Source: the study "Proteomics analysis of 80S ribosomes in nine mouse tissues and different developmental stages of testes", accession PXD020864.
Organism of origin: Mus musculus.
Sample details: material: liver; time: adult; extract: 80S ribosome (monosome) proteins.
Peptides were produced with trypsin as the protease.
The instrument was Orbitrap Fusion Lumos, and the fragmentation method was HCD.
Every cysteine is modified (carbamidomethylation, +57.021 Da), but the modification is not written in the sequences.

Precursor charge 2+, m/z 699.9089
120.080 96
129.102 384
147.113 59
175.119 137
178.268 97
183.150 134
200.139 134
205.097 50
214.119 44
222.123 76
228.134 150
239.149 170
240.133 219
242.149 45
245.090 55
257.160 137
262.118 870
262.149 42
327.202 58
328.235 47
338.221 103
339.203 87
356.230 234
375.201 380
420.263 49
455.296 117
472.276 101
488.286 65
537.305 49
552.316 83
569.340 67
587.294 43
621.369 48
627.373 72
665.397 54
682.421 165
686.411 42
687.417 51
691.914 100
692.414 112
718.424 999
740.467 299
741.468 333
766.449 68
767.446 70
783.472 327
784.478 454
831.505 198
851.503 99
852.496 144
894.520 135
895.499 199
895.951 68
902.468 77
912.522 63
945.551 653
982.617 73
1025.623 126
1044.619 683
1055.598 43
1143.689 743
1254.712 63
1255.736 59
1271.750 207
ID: FNIIQPGPIK(carb)TK
Confidence: 0.90
PTMs: carbamylation on K10; Calculated monoisotopic mass: 1397.8031 Da; Explained intensity: 21%; Bond coverage: 5 of 11; From protein: 2,4-dienoyl-CoA reductase [(3E)-enoyl-CoA-producing], mitochondrial (Decr1, Q9CQ62); Residues: 235-246
Fragment assignments:
120.080 96 imm. F
129.102 384 y1-H2O
147.113 59 y1
175.119 137 ?
178.268 97 ?
183.150 134 ?
200.139 134 ?
205.097 50 ?
214.119 44 ?
222.123 76 ?
228.134 150 ?
239.149 170 ?
240.133 219 ?
242.149 45 ?
245.090 55 b2-NH3
257.160 137 ?
262.118 870 b2
262.149 42 ?
327.202 58 ?
328.235 47 ?
338.221 103 ?
339.203 87 ?
356.230 234 ?
375.201 380 b3
420.263 49 ?
455.296 117 ?
472.276 101 ?
488.286 65 b4
537.305 49 ?
552.316 83 ?
569.340 67 ?
587.294 43 ?
621.369 48 ?
627.373 72 ?
665.397 54 ?
682.421 165 ?
686.411 42 ?
687.417 51 ?
691.914 100 ?
692.414 112 ?
718.424 999 ?
740.467 299 ?
741.468 333 ?
766.449 68 y7-NH3
767.446 70 ?
783.472 327 y7
784.478 454 ?
831.505 198 ?
851.503 99 ?
852.496 144 ?
894.520 135 ?
895.499 199 ?
895.951 68 ?
902.468 77 ?
912.522 63 ?
945.551 653 ?
982.617 73 ?
1025.623 126 ?
1044.619 683 ?
1055.598 43 ?
1143.689 743 ?
1254.712 63 ?
1255.736 59 ?
1271.750 207 ?